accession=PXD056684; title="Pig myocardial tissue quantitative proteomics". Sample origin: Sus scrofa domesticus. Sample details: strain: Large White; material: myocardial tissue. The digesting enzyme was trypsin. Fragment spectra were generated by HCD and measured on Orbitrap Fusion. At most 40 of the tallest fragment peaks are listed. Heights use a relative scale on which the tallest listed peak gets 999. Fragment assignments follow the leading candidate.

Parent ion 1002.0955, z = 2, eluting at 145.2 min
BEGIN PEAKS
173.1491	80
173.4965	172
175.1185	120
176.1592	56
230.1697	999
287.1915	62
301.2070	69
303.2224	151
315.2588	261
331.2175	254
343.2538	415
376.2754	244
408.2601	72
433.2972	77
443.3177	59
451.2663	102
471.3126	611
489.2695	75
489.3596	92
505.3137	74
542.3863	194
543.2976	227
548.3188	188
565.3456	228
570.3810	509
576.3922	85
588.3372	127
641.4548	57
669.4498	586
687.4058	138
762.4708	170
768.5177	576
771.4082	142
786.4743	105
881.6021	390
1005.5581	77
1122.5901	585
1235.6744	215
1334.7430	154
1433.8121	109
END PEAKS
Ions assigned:
175.1185: y(1) +R
565.3456: y(5)
1122.5901: y(12)
1235.6744: y(13) +L
1334.7430: y(14) +V
1433.8121: y(15) +V
343.2538: b(1) +(tmt)-I
471.3126: b(2) +Q
570.3810: b(3) +V
669.4498: b(4) +V
768.5177: b(5) +V
881.6021: b(6) +L
451.2663: y(4)-NH3
548.3188: y(5)-NH3
315.2588: a(1)
443.3177: a(2)
542.3863: a(3)
641.4548: a(4)
230.1697: cleaved tag
Leading candidate: (tmt)-IQVVVLPASGASSPPPVR
Match probability: 90%
Other possibilities: none in contention
Modified residues: a TMT 6/10/11-plex tag on the N-terminus
Molecular formula: C88[13C]4H156N23[15N]O25
Theoretical neutral mass: 2002.1778 Da
Error: -0.7 ppm
Backbone bonds with an ion: 8 of 17
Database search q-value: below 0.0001